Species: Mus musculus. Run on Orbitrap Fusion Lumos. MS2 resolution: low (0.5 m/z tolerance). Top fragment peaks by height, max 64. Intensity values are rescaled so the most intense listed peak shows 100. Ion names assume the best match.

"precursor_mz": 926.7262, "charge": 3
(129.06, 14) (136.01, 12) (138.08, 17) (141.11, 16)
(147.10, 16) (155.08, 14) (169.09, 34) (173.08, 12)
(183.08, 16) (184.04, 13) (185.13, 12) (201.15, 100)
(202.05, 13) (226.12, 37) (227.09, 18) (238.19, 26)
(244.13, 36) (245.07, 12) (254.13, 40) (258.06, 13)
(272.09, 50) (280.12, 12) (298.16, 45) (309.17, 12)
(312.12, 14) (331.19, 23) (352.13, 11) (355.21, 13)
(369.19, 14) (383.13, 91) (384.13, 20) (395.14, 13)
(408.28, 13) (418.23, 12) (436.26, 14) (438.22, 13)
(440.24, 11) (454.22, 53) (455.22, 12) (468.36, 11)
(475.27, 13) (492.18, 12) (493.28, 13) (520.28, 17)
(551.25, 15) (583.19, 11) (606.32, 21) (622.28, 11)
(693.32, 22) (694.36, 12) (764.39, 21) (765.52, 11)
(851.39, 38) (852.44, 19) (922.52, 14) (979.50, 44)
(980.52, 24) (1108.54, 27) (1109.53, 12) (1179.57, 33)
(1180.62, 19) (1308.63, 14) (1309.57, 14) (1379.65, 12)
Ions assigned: 129.06 is y1-H2O; 147.10 is y1; 155.08 is a2; 183.08 is b2; 226.12 is a3; 244.13 is y2; 254.13 is b3; 331.19 is y3; 355.21 is a4; 383.13 is b4; 384.13 is b4 isotope; 418.23 is y4; 436.26 is b5-H2O; 454.22 is b5; 455.22 is b5 isotope; 583.19 is b6; 606.32 is y6; 693.32 is y7; 694.36 is y7 isotope; 764.39 is y8; 765.52 is y8 isotope; 851.39 is y9; 852.44 is y9 isotope; 922.52 is y10; 979.50 is y11; 980.52 is y11 isotope; 1108.54 is y12; 1109.53 is y12 isotope; 1179.57 is y13; 1180.62 is y13 isotope; 1308.63 is y14; 1309.57 is y14 isotope; 1379.65 is y15
Top hit: (-h2o)-EAAEAEPAEPSS(ph)PAAEAEGASASSTSSPK
ID confidence: 75%
Not ruled out: (-h2o)-EAAEAEPAEPS(ph)SPAAEAEGASASSTSSPK (25%)
From protein: Myristoylated alanine-rich C-kinase substrate (Marcks, P26645)
Organism: Mus musculus
Observed mass: 2777.157 Da